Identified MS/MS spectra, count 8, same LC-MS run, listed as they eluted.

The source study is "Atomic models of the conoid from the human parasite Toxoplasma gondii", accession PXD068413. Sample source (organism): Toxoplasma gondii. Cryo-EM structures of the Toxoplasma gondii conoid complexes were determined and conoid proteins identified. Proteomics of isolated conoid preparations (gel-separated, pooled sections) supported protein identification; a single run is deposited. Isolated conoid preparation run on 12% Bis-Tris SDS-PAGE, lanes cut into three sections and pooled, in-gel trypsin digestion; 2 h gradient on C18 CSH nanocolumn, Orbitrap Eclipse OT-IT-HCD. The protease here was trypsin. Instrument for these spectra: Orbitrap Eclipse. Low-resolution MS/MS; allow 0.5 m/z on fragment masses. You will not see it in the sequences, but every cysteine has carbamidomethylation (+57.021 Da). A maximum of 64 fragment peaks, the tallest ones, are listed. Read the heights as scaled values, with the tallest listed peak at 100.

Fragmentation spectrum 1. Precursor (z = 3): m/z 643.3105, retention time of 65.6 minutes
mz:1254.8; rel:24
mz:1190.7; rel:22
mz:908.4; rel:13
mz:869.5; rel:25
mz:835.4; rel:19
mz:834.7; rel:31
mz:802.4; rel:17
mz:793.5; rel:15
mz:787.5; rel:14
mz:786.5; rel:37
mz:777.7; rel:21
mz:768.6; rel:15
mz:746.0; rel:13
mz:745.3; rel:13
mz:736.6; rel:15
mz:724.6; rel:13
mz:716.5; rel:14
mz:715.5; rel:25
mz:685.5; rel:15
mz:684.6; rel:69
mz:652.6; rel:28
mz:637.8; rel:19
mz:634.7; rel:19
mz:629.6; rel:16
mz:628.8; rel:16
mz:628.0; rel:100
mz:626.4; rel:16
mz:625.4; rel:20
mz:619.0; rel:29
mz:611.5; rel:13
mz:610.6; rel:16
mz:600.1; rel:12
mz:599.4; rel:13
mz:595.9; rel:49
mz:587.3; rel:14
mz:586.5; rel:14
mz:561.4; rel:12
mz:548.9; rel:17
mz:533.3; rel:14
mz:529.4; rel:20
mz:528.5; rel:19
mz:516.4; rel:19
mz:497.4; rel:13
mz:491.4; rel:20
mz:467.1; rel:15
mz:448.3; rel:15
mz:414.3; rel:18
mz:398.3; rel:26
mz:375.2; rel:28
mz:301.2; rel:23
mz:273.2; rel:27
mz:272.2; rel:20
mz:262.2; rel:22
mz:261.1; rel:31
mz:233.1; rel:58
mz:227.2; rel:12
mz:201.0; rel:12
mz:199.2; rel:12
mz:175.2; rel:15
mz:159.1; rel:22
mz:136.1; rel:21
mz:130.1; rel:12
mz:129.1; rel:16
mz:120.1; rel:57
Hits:
1. IFNWLGTYM(ox)ASHNTTR (99%)
Peak labels: 628.0 is y11 2+, 684.6 is y12 2+, 233.1 is a2, 120.1 is imm. F, 786.5 is y7, 834.7 is y14 2+, 261.1 is b2, 375.2 is b3, 715.5 is y6, 1254.8 is y11, 159.1 is imm. W, 777.7 is y13 2+, 136.1 is imm. Y, 491.4 is y4, 548.9 is y9 2+, 175.2 is y1, 787.5 is y7 isotope, 716.5 is y6 isotope, 533.3 is a4, 599.4 is y10 2+, 908.4 is y15 2+, 561.4 is b4

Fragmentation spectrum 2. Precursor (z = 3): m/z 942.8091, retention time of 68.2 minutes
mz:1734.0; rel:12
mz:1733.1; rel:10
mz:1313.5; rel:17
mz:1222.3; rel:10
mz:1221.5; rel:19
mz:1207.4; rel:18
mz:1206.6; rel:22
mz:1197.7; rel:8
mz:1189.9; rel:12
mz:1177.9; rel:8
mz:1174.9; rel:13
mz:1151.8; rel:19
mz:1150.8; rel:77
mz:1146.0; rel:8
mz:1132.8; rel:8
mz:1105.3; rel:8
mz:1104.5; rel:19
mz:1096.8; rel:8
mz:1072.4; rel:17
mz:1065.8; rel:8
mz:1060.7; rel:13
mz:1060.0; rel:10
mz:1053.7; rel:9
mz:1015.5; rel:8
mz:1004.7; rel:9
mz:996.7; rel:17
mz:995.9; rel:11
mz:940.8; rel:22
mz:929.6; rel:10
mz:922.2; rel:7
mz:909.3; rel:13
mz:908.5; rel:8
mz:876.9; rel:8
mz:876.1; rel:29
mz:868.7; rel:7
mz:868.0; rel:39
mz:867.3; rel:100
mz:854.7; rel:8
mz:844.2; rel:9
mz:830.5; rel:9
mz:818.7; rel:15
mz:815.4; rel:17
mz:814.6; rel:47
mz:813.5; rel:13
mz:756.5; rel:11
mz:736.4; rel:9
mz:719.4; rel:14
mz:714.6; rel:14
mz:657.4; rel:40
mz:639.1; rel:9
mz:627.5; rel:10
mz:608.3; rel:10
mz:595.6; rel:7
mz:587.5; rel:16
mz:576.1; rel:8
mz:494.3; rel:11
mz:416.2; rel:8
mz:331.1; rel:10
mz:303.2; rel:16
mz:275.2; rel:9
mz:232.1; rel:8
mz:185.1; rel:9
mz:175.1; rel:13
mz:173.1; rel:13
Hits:
1. SSGALGFAQQM(ox)PPTVELHEKDALLDR (99%)
Peak labels: 867.3 is y15 2+, 1206.6 is y21 2+, 940.8 is y16 2+, 1104.5 is y19 2+, 303.2 is b4, 587.5 is y5, 818.7 is y14 2+, 719.4 is y12 2+, 175.1 is y1 or b2, 813.5 is y7-NH3, 1734.0 is y15 isotope, 1733.1 is y15, 627.5 is y16 3+, 929.6 is b10-H2O, 830.5 is y7, 1004.7 is y17 2+, 275.2 is a4, 232.1 is b3, 416.2 is b5, 1177.9 is y20 2+, 1096.8 is y9

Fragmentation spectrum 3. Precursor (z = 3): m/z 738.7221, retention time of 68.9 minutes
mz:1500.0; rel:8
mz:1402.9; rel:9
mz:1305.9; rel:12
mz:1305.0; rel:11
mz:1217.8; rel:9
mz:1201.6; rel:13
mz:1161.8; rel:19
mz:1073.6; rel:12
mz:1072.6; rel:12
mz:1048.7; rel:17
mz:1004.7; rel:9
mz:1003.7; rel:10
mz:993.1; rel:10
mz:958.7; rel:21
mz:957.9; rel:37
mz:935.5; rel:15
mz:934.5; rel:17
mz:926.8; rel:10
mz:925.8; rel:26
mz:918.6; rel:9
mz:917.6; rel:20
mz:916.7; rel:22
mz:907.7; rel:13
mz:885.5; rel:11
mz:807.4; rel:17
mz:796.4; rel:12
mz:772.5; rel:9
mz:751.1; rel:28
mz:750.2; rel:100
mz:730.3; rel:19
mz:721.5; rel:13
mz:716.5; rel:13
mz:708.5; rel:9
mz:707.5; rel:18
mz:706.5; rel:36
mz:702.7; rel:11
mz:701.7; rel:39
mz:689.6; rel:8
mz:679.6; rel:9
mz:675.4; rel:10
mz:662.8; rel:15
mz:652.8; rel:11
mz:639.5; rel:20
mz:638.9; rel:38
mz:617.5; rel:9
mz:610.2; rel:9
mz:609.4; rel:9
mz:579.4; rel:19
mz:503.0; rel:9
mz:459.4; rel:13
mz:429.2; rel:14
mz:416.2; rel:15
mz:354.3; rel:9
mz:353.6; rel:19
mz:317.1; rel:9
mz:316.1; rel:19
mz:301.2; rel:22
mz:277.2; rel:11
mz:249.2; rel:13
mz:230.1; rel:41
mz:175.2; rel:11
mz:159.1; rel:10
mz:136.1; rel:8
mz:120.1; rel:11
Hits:
1. TQAPGGGM(ox)PPPGFSPLPHALLR (99%)
Peak labels: 750.2 is y14 2+, 230.1 is b2, 701.7 is y13 2+, 638.9 is y19 3+, 957.9 is y19 2+, 706.5 is y6, 916.7 is y8, 301.2 is b3, 707.5 is y6 isotope, 662.8 is y20 3+, 716.5 is b8, 907.7 is b19 2+, 796.4 is b9-NH3, 1305.0 is y12, 175.2 is y1, 120.1 is imm. F, 652.8 is y12 2+, 993.1 is y20 2+, 1003.7 is y9, 609.4 is y5, 689.6 is b15-H2O 2+ or y6-NH3

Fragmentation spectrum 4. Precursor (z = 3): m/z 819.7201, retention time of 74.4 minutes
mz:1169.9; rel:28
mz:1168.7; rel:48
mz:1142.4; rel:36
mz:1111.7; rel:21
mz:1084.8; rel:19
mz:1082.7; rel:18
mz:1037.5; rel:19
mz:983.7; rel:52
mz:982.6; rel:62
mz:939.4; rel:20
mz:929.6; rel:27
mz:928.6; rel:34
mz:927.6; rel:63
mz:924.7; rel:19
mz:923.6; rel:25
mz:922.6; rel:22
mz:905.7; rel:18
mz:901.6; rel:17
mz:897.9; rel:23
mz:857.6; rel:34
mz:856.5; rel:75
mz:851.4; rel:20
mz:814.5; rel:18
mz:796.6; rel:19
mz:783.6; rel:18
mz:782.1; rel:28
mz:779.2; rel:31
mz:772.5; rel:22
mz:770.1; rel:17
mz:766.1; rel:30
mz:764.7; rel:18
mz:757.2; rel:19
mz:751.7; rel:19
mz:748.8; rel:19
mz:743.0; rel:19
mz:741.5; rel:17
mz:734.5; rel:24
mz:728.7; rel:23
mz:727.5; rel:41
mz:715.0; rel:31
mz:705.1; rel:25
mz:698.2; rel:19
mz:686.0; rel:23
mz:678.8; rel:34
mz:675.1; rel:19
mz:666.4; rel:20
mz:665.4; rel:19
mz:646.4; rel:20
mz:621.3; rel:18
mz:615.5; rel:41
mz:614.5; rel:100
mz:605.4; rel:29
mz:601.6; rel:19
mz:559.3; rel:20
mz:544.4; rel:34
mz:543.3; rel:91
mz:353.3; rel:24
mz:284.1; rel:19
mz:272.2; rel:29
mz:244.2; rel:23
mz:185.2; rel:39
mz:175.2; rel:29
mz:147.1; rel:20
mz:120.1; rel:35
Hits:
1. SSPLAGTHAGDCDNFAELAGLTPR (90%)
Peak labels: 614.5 is y6, 543.3 is y5, 856.5 is y8, 927.6 is y9, 727.5 is y7, 615.5 is y6 isotope, 1142.4 is y22 2+ or b23 2+, 120.1 is imm. F, 544.4 is y5 isotope, 928.6 is y9 isotope, 857.6 is y8 isotope, 766.1 is b15 2+, 175.2 is y1 or b2, 272.2 is y2 or b3, 728.7 is y7 isotope, 244.2 is a3, 922.6 is y17 2+ or b18 2+, 147.1 is a2

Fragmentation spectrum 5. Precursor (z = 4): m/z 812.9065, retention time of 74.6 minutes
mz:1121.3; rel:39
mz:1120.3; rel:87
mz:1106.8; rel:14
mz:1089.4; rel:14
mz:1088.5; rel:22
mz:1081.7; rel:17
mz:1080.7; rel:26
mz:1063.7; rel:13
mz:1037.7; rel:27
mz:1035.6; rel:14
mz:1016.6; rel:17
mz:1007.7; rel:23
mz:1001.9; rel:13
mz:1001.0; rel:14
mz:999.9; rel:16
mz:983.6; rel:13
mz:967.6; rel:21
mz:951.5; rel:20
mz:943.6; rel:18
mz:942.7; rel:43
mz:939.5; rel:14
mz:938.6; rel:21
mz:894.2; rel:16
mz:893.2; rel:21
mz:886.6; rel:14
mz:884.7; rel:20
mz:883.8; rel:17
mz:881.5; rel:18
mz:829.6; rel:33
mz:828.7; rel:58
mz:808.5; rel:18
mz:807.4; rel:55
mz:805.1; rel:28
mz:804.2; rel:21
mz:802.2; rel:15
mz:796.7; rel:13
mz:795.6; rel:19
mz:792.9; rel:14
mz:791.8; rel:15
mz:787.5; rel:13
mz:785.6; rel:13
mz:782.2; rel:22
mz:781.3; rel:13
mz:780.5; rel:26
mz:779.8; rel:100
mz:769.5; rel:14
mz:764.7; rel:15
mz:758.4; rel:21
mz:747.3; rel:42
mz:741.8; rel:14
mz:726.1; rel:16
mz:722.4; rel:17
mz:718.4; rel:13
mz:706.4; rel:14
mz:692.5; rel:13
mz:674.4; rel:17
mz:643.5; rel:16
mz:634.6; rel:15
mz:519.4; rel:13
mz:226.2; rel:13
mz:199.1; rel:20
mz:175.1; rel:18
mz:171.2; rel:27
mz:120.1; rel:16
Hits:
1. HLDQEVTDVSQLVEPVSSPHQTEGWFKR (90%)
Peak labels: 779.8 is y13 2+, 828.7 is y14 2+, 942.7 is y16 2+, 1037.7 is b9, 893.2 is y15 2+, 175.1 is y1, 722.4 is b6, 643.5 is y10 2+, 120.1 is imm. F, 1106.8 is y19 2+, 886.6 is b16-H2O 2+, 519.4 is b9 2+

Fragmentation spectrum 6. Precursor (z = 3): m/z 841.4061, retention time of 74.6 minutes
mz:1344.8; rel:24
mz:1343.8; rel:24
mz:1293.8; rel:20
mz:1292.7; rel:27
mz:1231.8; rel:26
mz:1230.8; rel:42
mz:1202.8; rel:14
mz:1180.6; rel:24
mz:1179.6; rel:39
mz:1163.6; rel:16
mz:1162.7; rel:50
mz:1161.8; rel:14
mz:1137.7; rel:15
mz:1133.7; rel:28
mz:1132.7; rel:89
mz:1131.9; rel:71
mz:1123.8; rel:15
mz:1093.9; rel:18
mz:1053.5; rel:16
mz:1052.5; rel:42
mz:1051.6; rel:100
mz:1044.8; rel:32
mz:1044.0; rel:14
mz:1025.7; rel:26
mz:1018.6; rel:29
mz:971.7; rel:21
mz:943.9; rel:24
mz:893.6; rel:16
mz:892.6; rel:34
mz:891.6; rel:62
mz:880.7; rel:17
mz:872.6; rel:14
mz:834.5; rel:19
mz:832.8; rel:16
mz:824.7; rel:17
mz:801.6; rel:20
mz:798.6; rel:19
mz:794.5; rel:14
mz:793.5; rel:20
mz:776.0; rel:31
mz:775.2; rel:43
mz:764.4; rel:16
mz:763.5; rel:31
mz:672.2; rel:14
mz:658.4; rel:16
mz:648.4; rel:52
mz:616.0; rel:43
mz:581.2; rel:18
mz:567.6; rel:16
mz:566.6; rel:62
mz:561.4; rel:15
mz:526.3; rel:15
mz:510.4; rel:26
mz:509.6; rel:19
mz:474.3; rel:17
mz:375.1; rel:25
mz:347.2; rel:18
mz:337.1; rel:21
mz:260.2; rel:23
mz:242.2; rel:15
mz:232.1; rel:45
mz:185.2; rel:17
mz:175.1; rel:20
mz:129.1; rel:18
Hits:
1. CVDVYRPGAIVLQCGADSLTGDR (99%)
Peak labels: 1051.6 is y10, 891.6 is y9, 566.6 is b10 2+, 648.4 is y6, 232.1 is a2, 616.0 is b11 2+, 1052.5 is y10 isotope, 1230.8 is b11, 1179.6 is y11, 892.6 is y9 isotope, 763.5 is y7, 1018.6 is b9, 1292.7 is y12, 1231.8 is b11 isotope, 375.1 is b3, 1344.8 is b12 isotope, 1180.6 is y11 isotope, 943.9 is y18 2+, 1343.8 is b12, 260.2 is b2, 1293.8 is y12 isotope, 175.1 is y1, 793.5 is b6, 834.5 is y8, 347.2 is y3 or a3, 474.3 is b4 or b8 2+, 880.7 is b16 2+, 764.4 is y7 isotope, 561.4 is y5, 242.2 is b2-H2O, 526.3 is y10 2+

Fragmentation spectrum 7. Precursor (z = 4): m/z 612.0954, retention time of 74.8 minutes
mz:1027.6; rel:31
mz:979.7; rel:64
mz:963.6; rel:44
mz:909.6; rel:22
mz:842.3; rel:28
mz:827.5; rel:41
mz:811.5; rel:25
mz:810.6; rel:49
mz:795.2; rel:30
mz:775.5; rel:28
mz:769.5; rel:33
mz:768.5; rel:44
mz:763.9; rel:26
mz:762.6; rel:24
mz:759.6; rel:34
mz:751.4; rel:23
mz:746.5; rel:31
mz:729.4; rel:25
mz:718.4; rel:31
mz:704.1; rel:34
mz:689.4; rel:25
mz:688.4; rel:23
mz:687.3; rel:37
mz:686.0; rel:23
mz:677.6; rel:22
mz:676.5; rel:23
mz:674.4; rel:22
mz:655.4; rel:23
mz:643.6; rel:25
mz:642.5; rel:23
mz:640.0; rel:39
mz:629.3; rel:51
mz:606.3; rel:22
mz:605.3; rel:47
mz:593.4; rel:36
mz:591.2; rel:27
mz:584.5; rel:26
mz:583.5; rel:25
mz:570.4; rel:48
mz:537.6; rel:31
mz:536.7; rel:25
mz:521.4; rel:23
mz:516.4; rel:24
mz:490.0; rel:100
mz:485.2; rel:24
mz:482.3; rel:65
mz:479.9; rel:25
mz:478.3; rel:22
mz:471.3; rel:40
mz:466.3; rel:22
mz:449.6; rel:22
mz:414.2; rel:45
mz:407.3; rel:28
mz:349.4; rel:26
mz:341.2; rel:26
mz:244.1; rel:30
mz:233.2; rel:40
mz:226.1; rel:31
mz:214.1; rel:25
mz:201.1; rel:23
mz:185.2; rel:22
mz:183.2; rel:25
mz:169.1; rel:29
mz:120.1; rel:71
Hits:
1. RAADGVQEAAAAILEPIQPIQKR (99%)
Peak labels: 979.7 is y8, 570.4 is b6, 414.2 is b4 or b8 2+, 827.5 is b8, 471.3 is b5, 763.9 is y22 3+, 583.5 is y16 3+, 485.2 is b10 2+

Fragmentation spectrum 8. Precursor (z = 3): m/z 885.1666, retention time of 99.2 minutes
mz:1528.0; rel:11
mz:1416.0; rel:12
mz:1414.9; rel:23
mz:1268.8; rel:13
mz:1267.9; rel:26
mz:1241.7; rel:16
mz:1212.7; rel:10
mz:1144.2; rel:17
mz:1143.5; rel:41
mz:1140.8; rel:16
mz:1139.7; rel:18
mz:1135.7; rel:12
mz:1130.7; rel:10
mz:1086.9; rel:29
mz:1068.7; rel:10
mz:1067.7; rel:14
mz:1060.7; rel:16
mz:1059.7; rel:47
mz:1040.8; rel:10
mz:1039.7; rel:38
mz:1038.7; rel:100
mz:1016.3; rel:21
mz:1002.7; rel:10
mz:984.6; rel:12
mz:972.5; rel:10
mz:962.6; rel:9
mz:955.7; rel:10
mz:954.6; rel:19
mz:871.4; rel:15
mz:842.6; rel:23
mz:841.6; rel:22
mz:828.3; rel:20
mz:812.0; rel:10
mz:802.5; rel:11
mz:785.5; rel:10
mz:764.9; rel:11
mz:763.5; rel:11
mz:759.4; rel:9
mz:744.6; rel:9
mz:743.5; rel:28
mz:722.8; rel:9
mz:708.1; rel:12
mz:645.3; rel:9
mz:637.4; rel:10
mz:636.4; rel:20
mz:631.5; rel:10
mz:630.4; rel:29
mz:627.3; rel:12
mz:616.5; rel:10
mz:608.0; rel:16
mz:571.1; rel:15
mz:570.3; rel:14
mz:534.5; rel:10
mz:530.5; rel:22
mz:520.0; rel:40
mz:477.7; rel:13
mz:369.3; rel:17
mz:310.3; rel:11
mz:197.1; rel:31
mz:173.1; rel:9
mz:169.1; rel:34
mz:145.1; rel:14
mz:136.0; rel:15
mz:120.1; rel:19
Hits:
1. TAPVISESEVLLFGATPVVLPTEKR (99%)
Peak labels: 1038.7 is y9, 1143.5 is y21 2+, 520.0 is y9 2+, 1039.7 is y9 isotope, 1086.9 is y20 2+, 630.4 is y5, 743.5 is y6, 1267.9 is y12 or y24-H2O 2+, 842.6 is y7, 1414.9 is y13, 120.1 is imm. F, 1139.7 is y10, 369.3 is b4, 1140.8 is y10 isotope, 1241.7 is y23 2+, 145.1 is a2, 1416.0 is y13 isotope, 708.1 is y13 2+, 1528.0 is y14, 764.9 is y14 2+, 812.0 is y15-H2O 2+, 631.5 is y5 isotope, 785.5 is b8, 744.6 is y6 isotope, 722.8 is b14 2+, 173.1 is b2